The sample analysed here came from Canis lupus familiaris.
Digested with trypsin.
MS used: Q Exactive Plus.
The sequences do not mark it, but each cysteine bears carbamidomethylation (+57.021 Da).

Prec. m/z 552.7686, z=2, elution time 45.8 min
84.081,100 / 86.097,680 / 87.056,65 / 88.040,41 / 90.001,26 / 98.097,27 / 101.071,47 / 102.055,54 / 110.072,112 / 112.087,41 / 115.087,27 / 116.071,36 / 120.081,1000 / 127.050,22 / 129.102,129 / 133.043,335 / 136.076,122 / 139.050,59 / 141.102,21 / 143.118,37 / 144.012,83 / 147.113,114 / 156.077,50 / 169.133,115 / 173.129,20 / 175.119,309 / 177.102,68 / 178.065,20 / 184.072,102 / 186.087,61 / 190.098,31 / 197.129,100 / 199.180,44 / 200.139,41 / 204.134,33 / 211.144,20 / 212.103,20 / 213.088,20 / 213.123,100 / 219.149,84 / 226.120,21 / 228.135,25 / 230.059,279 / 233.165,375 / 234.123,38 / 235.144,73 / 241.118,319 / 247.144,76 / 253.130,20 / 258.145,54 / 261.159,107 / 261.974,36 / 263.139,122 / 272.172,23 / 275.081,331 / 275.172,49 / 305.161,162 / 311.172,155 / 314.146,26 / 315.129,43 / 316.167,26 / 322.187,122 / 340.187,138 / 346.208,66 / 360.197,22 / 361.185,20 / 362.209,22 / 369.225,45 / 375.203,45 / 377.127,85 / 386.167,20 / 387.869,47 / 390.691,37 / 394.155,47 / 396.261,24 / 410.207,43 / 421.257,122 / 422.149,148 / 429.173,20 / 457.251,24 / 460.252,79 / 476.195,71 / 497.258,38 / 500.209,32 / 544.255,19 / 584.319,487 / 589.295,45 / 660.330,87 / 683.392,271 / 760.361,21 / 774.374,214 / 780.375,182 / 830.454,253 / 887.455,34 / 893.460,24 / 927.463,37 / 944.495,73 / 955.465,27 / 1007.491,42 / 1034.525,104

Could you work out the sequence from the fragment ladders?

The precursor ion at m/z 552.7686 carries charge 2+, so its neutral mass is 1103.523 Da.

y ladder, read from the C-terminal end, beginning with water plus a proton (19.018):
y1 175.119: +156.101 = R
y2 322.187: +147.068 = F
y3 421.257: +99.070 = V
y4 584.319: +163.062 = Y
y5 683.392: +99.073 = V
y6 830.454: +147.062 = F
y7 944.495: +114.041 = N
From the end of the y ladder to the whole peptide (MH+): 160.03 = C(+57.02)

b series, N-terminal residue first, counted from a proton (1.007):
b2 275.081: +274.074 = a gap (could be C(+57.02) + N, in either order)
b3 422.149: +147.068 = F

The spectrum matches CNFVYVFR, whose calculated mass is 1103.522 Da.

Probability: 0.99
Peak annotations:
| m/z | ion |
|---|---|
| 87.056 | imm(N) |
| 112.087 | imm(R-NH3) |
| 120.081 | imm(F) |
| 133.043 | a1 |
| 136.076 | imm(Y) |
| 175.119 | y1 |
| 275.081 | b2 |
| 305.161 | y2-NH3 |
| 322.187 | y2 |
| 361.185 | internal-NFV |
| 362.209 | internal-VYV |
| 394.155 | a3 |
| 410.207 | internal-FVY |
| 421.257 | y3 |
| 422.149 | b3 |
| 544.255 | precursor-NH3++ |
| 584.319 | y4 |
| 683.392 | y5 |
| 830.454 | y6 |
| 944.495 | y7 |